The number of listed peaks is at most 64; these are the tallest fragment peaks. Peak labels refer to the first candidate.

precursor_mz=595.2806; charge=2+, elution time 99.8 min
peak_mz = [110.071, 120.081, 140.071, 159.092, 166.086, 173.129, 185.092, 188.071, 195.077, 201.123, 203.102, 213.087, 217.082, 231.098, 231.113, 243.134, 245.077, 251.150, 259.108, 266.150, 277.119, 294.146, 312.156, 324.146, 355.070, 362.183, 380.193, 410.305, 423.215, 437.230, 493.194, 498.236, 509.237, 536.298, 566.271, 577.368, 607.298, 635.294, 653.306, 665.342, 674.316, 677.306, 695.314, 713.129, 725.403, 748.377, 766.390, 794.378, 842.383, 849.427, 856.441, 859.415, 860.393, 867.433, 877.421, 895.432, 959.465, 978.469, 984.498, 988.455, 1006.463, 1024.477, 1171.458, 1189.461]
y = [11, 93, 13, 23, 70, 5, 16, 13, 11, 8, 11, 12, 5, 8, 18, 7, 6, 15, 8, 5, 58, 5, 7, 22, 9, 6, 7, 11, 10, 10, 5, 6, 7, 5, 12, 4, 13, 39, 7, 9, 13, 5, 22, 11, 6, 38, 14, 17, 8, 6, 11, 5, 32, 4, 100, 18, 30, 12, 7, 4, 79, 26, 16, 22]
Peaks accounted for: 110.071 is imm. H; 120.081 is imm. F; 159.092 is imm. W; 166.086 is y1; 173.129 is TV-28 internal; 201.123 is TV internal; 203.102 is a2; 213.087 is b2-18; 231.098 is b2; 243.134 is LE internal; 251.150 is HL internal; 277.119 is y2-18; 312.156 is b3-18; 324.146 is WH internal; 362.183 is HLE-18 internal; 380.193 is HLE internal; 423.215 is VWH internal; 437.230 is WHL internal; 498.236 is b4-18; 509.237 is HLEE internal; 536.298 is VWHL internal; 566.271 is WHLE internal; 635.294 is b5-18; 653.306 is b5; 674.316 is y5; 748.377 is b6-18; 766.390 is b6; 842.383 is y6-18; 860.393 is y6; 867.433 is a7; 877.421 is b7-18; 895.432 is b7; 959.465 is y7; 1006.463 is b8-18; 1024.477 is b8
Likeliest peptide: ETVWHLEEF
Probability correct: 99%
Precursor mass error: +1.3 ppm
Measured neutral mass: 1188.547 Da
Order not shown by the fragments: E1-T2

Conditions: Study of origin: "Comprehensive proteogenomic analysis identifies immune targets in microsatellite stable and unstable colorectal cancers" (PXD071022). The sample analysed here came from Homo sapiens. Recorded for this sample: material: primary tumor tissue (large intestine); clinical group: colorectal adenocarcinoma; extract: HLA class I peptides (W6/32 immunoprecipitation). Protease treatment was omitted before the peptides were measured. Tandem mass spectra were obtained on Orbitrap Ascend.